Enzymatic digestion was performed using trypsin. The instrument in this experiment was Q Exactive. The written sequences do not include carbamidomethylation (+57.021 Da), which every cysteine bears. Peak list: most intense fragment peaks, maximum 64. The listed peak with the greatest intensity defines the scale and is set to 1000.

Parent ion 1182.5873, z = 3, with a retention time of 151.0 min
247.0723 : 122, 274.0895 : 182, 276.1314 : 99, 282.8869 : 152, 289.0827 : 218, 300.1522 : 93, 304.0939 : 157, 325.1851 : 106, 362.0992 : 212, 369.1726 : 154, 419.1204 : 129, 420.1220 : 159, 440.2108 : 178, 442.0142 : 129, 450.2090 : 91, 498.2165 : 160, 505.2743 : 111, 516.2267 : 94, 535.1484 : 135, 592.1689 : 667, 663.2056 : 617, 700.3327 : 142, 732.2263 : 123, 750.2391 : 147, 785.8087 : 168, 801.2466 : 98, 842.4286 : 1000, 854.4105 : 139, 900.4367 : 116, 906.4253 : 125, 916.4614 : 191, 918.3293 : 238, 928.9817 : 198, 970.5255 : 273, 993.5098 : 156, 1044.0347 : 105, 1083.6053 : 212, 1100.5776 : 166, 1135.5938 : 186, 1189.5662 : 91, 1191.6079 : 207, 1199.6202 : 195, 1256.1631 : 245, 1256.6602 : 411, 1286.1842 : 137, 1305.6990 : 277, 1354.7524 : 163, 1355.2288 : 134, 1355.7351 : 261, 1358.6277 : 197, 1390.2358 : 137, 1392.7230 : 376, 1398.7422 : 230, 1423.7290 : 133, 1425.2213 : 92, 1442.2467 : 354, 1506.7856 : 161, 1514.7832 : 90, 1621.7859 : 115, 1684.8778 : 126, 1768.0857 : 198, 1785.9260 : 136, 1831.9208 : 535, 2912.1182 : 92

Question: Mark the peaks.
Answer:
842.4286: y7+
970.5255: y8+
1083.6053: y9+
1354.7524: y12+
1684.8778: y15+
1785.9260: y16+
928.9817: y17++
1135.5938: y21++
1199.6202: y22++
1256.1631: y23++
1305.6990: y24++
1355.2288: y25++
1398.7422: y26++
289.0827: b2+
420.1220: b3+
535.1484: b4+
592.1689: b5+
663.2056: b6+
750.2391: b7+
1390.2358: y26-NH3++
732.2263: b7-H2O+
918.3293: b9-H2O+
247.0723: int. DM
304.0939: int. MDG
362.0992: int. DMD
419.1204: int. DMDG
1256.6602: y23++ isotope
1355.7351: y25++ isotope

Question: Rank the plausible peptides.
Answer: [Acetyl]-MDMDGASSVVLQALTQATSQDTAVLKPAEEQLR, 0.99

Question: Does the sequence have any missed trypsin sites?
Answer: Zero missed sites.

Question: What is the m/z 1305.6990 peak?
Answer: The peak at m/z 1305.6990 is y24++: the last 24 residues (VLQALTQATSQDTAVLKPAEEQLR), charge 2+.